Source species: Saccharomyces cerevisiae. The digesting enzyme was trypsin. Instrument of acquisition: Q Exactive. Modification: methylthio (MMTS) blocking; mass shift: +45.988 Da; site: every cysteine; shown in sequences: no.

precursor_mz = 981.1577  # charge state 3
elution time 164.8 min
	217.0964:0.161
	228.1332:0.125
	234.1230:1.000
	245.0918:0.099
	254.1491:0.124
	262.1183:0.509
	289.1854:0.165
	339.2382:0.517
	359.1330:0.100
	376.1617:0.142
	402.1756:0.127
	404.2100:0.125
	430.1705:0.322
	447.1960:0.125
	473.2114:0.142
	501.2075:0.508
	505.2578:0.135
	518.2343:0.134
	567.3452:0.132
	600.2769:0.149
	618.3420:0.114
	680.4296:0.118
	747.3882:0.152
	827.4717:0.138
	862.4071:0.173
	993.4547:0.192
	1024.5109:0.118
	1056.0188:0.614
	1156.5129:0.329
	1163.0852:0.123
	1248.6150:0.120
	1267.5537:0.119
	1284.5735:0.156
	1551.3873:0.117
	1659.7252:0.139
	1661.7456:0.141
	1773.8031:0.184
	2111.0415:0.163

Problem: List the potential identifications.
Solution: NFGGAAVTIPLKLDIM(+15.99)QYMDELTDAAK - high, 99%

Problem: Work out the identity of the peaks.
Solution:
a2	234.1230
b2-NH3	245.0918
b2	262.1183
y3	289.1854
int. PLK	339.2382
b4-NH3	359.1330
b4	376.1617
y4	404.2100
b5-NH3	430.1705
b5	447.1960
b6-NH3	501.2075
y5	505.2578
b6	518.2343
int. PLKLD	567.3452
b7-NH3	600.2769
y6	618.3420
int. PLKLDI	680.4296
y7	747.3882
y8	862.4071
y9	993.4547
y18++	1056.0188
y10	1156.5129
y20++	1163.0852
y11-NH3	1267.5537
y11	1284.5735
y14	1659.7252
y18	2111.0415

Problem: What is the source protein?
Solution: Pentafunctional AROM polypeptide (ARO1, P08566), residues 1359 to 1385.